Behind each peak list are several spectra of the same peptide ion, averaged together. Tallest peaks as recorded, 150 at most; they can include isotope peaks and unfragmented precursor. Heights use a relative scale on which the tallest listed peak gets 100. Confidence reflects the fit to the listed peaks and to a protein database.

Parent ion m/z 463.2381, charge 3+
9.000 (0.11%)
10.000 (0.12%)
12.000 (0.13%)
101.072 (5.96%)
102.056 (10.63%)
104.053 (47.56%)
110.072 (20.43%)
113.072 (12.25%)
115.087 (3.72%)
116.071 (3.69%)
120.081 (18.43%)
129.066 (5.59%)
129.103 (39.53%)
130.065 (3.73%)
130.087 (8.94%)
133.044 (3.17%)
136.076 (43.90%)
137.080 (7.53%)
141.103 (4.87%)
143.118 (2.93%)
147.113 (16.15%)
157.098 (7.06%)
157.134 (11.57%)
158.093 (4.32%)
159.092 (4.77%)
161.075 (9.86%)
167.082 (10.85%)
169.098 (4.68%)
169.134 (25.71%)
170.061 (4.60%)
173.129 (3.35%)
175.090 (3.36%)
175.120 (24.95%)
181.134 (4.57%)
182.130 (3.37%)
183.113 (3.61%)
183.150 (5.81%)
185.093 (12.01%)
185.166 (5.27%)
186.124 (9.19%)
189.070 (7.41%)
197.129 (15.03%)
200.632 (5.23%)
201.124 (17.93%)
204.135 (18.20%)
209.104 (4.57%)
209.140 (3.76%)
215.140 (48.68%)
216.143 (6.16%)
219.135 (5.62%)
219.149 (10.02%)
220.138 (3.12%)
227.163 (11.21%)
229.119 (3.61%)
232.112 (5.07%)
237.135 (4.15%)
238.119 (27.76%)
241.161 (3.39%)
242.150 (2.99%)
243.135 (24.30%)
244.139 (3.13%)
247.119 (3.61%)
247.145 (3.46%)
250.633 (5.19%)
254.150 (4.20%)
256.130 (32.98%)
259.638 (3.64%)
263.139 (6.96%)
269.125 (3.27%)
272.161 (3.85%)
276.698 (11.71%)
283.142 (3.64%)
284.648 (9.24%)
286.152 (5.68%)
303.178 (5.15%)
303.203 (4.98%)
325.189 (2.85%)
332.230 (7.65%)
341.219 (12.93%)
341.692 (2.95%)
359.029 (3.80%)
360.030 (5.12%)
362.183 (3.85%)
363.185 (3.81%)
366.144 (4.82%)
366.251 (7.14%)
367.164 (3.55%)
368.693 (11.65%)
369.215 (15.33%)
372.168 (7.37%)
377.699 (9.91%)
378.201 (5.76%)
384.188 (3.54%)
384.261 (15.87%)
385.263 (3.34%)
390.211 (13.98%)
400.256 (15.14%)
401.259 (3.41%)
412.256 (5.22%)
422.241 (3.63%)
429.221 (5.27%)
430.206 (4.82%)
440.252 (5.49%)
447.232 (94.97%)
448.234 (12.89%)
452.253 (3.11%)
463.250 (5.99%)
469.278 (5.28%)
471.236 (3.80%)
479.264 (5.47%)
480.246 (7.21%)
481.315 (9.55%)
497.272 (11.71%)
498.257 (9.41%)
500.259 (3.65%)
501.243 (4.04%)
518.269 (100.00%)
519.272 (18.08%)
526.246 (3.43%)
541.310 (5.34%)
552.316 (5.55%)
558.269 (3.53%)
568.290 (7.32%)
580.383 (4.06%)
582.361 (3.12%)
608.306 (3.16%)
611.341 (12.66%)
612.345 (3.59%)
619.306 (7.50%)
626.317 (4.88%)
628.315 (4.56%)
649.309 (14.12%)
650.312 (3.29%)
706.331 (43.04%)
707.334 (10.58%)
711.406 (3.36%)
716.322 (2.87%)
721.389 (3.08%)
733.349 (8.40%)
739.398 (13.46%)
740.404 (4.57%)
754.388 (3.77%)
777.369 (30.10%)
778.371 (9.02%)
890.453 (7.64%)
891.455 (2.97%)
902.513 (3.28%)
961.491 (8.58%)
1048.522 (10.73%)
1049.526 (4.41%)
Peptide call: LEPSALAGMAGSQR (prob. 0.99)
Modified residues: none
Formula: C57H98N18O20S
Theoretical neutral mass: 1386.6925 Da
Share of listed intensity explained: 54%
Bonds covered: 12 of 13
Order not shown by the fragments: L1-E2
Annotation:
immonium Q 101.072
immonium E 102.056
immonium M 104.053
AG internal 129.066
PS-CO internal 157.098
y1-NH3 158.093
GM-CO internal 161.075
PS-H2O internal 167.082
y1 175.120
PS internal 185.093
GM internal 189.070
a2 215.140
a2+i 216.143
PSA-H2O internal 238.119
LAG internal 242.150
b2 243.135
b2+i 244.139
y5-H2O²⁺ 250.633
SAL-H2O internal 254.150
PSA internal 256.130
y5²⁺ 259.638
SAL internal 272.161
y2-NH3 286.152
y2 303.178
PSAL internal 369.215
y3 390.211
y4-H2O 429.221
y4-NH3 430.206
PSALA internal 440.252
y4 447.232
y4+i 448.234
b5-H2O 480.246
PSALAG internal 497.272
b5 498.257
y5-H2O 500.259
y5-NH3 501.243
y5 518.269
y5+i 519.272
b6 611.341
b6+i 612.345
y6 649.309
y6+i 650.312
y7 706.331
y7+i 707.334
a8 711.406
b8-H2O 721.389
b8 739.398
b8+i 740.404
y8 777.369
y8+i 778.371
y9 890.453
y9+i 891.455
y10 961.491
y11 1048.522
y11+i 1049.526

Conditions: Derived from Escherichia coli. The spectra were recorded with HCD fragmentation.